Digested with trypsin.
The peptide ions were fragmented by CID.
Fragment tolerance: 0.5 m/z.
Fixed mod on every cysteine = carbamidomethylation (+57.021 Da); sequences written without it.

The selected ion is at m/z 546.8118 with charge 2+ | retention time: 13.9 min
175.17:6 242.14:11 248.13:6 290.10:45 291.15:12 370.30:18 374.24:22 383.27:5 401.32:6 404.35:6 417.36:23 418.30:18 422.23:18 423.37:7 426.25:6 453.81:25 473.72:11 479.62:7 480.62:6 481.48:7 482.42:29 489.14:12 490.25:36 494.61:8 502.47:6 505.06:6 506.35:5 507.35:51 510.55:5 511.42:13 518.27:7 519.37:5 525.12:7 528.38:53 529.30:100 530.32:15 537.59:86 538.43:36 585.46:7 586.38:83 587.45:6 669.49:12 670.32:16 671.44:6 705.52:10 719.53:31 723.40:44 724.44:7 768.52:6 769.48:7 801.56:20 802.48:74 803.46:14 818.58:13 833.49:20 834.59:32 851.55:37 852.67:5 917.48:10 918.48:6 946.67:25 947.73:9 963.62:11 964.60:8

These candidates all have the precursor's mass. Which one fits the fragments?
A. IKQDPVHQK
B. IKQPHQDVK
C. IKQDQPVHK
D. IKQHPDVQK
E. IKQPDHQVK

Candidate D.

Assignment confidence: 99%
Peak labels:
parent-H2O^2+	537.59
y5	586.38
b4	507.35
y6	723.40
y7	851.55
b6	719.53
b8	946.67
y7-H2O^2+	417.36
y3	374.24
y7-H2O	833.49
b7-NH3	801.56
b3	370.30
b7	818.58
b2	242.14
b8 13C	947.73
y6 13C	724.44
y7^2+	426.25
y7 13C	852.67